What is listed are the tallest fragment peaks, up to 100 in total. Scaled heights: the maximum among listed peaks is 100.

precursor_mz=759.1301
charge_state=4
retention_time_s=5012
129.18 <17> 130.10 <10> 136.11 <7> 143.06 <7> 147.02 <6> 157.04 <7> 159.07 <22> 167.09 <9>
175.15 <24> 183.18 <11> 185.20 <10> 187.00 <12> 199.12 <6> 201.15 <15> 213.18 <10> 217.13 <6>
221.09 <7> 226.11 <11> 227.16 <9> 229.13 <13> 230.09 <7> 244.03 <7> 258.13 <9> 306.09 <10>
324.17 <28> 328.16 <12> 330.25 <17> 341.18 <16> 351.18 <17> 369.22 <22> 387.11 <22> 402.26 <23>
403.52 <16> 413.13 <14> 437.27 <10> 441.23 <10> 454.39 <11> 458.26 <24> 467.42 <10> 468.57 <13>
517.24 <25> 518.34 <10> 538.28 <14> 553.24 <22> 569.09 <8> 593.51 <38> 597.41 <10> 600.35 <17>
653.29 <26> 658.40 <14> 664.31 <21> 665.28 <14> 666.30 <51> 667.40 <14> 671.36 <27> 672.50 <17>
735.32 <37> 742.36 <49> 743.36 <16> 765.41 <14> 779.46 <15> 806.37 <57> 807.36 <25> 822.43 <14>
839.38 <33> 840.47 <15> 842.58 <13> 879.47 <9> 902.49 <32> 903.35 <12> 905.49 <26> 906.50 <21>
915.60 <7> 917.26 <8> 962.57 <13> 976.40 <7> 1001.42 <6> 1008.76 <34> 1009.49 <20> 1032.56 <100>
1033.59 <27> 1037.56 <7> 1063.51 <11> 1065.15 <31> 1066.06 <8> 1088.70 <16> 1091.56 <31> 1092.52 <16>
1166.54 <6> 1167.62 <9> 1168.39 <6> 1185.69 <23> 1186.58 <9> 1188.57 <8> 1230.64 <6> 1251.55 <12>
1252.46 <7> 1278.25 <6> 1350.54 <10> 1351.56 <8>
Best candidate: SVHLTDWPEADVLPKDPDLVAAM[Oxidation]DQVR
Confidence: near certain, 99%
Mods: oxidation on M23
Chemical formula: C133H209N35O44S
Precursor mass error: -0.0 ppm
Intensity explained: 36%
Bonds covered: 17 of 26
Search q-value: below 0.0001
Taxon: Mycolicibacterium smegmatis
Neutral mass: 3032.491 Da
Order not fixed by the main ion series: S1-V2, P8-D11, L13-D16, P17-D18, Q25-V26
Peaks accounted for: 157.04: y(1)-H2O, 159.07: Imm-W, 175.15: y(1), 187.00: b(2), 324.17: b(3), 402.26: y(3), 437.27: b(4), 517.24: y(4), 518.34: y(4) M+1, 538.28: b(5), 653.29: b(6), 664.31: y(5), 735.32: y(6), 806.37: y(7), 807.36: y(7) M+1, 839.38: b(7), 840.47: b(7) M+1, 842.58: y(15)^2, 902.49: b(16)^2, 905.49: y(8), 1001.42: y(9)-NH3, 1008.76: b(18)^2, 1037.56: a(9), 1065.15: b(19)^2, 1185.69: b(22)^2, 1230.64: y(11), 1251.55: b(11), 1252.46: b(11) M+1, 1350.54: b(12), 1351.56: b(12) M+1

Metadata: The origin of the sample is Mycolicibacterium smegmatis. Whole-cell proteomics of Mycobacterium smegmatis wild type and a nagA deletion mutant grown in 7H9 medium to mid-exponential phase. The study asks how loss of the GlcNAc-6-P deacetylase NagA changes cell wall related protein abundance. Sample details: material: whole cells; medium: Middlebrook 7H9; time: mid-exponential phase (OD600 0.8); genotype: nagA deletion mutant. Digest: trypsin. Instrument of acquisition: Orbitrap Fusion. Low-resolution MS/MS; allow 0.5 m/z on fragment masses.